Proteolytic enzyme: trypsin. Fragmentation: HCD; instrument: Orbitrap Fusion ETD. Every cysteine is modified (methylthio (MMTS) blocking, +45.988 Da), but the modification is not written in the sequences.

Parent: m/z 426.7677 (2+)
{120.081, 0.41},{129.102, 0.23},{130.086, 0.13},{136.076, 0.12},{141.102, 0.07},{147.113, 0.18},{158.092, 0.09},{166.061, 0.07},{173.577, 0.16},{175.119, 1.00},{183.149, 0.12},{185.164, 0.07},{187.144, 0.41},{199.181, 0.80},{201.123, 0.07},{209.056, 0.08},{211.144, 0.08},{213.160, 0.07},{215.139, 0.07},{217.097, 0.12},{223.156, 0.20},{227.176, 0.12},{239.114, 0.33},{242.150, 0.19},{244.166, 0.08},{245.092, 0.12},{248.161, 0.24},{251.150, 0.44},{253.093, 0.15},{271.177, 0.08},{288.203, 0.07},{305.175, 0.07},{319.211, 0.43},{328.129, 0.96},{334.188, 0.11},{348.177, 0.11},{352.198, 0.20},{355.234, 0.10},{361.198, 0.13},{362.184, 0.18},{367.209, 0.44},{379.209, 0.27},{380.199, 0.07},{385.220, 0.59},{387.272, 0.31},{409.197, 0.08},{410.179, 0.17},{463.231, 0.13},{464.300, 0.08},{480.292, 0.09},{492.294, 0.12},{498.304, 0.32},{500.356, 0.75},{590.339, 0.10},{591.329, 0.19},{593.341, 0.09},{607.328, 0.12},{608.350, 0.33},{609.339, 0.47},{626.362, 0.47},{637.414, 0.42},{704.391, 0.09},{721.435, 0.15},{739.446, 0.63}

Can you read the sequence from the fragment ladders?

The precursor sits at m/z 426.7677 with charge 2+, so the neutral mass is 851.521 Da.

From the C-terminus, the y series, with water plus one proton (19.018) as its origin:
y1 147.113: +128.095 = K
y2 248.161: +101.048 = T
y3 385.220: +137.059 = H
y4 498.304: +113.084 = L/I
y5 626.362: +128.058 = Q
y6 739.446: +113.084 = L/I
Difference between MH+ and the last y ion: 113.08 = L/I

The b series goes from the N-terminus, and its starting value is a proton (1.007):
b2 227.176: +226.169 = possibly L/I + L/I
b3 355.234: +128.058 = Q

The peptide matched here is ILQIHTK; its mass is calculated as 851.523 Da. The ladders do not distinguish L from I.

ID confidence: 99%
Fragment ions:
129.102,y1-H2O
130.086,y1-NH3
147.113,y1
199.181,a2
227.176,b2
248.161,y2
305.175,y5-NH3++
334.188,int IHT-H2O
352.198,int IHT
355.234,b3
367.209,y3-H2O
379.209,int QIH
385.220,y3
480.292,y4-H2O
492.294,int LQIH
498.304,y4
608.350,y5-H2O
609.339,y5-NH3
626.362,y5
721.435,y6-H2O
739.446,y6